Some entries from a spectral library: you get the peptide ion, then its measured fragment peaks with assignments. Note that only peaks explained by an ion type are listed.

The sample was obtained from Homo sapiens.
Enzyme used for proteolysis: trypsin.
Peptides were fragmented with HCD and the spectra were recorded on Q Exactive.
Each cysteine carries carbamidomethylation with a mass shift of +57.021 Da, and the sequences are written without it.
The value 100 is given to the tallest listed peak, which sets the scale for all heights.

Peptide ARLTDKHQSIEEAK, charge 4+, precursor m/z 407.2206
129.102:100 = y1-H2O
147.113:51 = y1
218.150:40 = y2
110.071:38 = immonium H
557.303:37 = b5
130.086:31 = y1-NH3
476.233:29 = y4
402.727:28 = b7-H2O 2+
458.224:27 = y4-H2O
329.182:23 = y3-H2O
102.055:23 = immonium E
519.277:21 = b9 2+
211.119:13 = b2-NH3
510.271:12 = b9-H2O 2+
228.145:11 = b2
685.398:11 = b6
101.071:11 = immonium Q
347.192:10 = y3
241.081:7 = internal EE-H2O
424.266:6 = b4-H2O
200.139:6 = y2-H2O
411.732:6 = b7 2+
341.229:6 = b3
589.320:6 = y5
640.339:6 = b11 2+
475.761:5 = b8 2+
259.092:5 = internal EE
346.521:5 = b9 3+
575.818:5 = b10 2+
266.124:5 = internal HQ
201.123:4 = y2-NH3
467.247:4 = b8-NH3 2+
P(correct): 99%

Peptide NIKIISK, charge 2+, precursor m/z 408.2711
200.139:100 = a2
588.406:91 = y5
129.102:73 = y1-H2O
234.145:39 = y2
460.312:32 = y4
147.113:29 = y1
347.228:26 = y3
130.086:22 = y1-NH3
469.312:20 = b4
399.757:18 = precursor-NH3 2+
183.113:16 = internal IS-H2O
216.134:15 = y2-H2O
228.134:14 = b2
355.270:13 = internal IKI
701.490:13 = y6
570.396:10 = y5-H2O
351.249:9 = y6 2+
442.301:8 = y4-H2O
452.284:7 = b4-NH3
582.395:6 = b5
339.202:6 = b3-NH3
329.218:6 = y3-H2O
565.370:5 = b5-NH3
242.186:5 = internal IK
101.107:4 = immonium K
201.123:4 = internal IS
294.707:4 = y5 2+
P(correct): 99%

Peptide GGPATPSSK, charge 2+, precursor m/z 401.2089
344.186:100 = y7 2+
418.229:73 = y4
590.313:63 = y6
519.276:62 = y5
335.181:40 = y7-H2O 2+
572.302:25 = y6-H2O
169.097:25 = internal PA
141.102:22 = internal PA-CO
129.102:22 = y1-H2O
212.103:18 = b3
234.144:15 = y2
687.364:15 = y7
270.144:13 = internal PAT
501.266:12 = y5-H2O
147.112:12 = y1
321.176:12 = y3
115.050:10 = b2
130.086:8 = y1-NH3
251.137:7 = y5-H2O 2+
127.086:7 = internal GP-CO
255.144:7 = a4
216.134:6 = y2-H2O
252.134:5 = internal PAT-H2O
155.081:5 = internal GP
254.113:5 = internal PSS-H2O
199.107:4 = internal TP
363.691:4 = y8-H2O 2+
669.352:4 = y7-H2O
226.118:4 = internal GPA
366.177:3 = b5-H2O
283.140:3 = b4
303.166:3 = y3-H2O
272.123:3 = internal PSS
185.092:3 = internal PS
373.171:2 = internal TPSS
173.092:2 = internal AT
286.139:2 = internal TPS
384.187:2 = b5
P(correct): 99%